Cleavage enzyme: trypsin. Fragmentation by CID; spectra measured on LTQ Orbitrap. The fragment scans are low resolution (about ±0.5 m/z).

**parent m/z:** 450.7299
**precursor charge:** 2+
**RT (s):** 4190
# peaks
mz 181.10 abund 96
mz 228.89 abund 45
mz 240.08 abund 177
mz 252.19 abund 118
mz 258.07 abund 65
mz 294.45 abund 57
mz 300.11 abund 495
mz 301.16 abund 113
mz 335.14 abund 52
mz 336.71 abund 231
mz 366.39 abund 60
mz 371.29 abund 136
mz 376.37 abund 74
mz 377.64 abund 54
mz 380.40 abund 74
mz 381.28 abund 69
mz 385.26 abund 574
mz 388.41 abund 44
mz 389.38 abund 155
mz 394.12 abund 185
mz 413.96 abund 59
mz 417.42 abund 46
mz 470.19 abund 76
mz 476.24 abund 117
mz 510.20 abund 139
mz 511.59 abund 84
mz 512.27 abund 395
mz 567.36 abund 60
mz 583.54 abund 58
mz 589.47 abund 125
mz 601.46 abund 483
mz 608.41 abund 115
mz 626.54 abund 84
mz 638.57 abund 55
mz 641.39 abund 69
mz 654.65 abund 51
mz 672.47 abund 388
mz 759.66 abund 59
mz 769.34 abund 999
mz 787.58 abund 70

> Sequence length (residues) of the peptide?
It has 8 residues.

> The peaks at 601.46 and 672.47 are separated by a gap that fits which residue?
The spacing of 71.01 matches alanine (A), whose residue mass is 71.04.

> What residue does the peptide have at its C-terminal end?
L/I, that is, leucine or isoleucine.

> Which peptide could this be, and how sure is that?
MPAPDEKI
Confidence: 99%
Alternatives: n/a

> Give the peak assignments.
389.38 y3, 601.46 y5, 672.47 y6, 336.71 y6++, 300.11 b3, 512.27 b5, 641.39 b6, 371.29 y3-H2O, 385.26 y7++ or b7++, 769.34 y7 or b7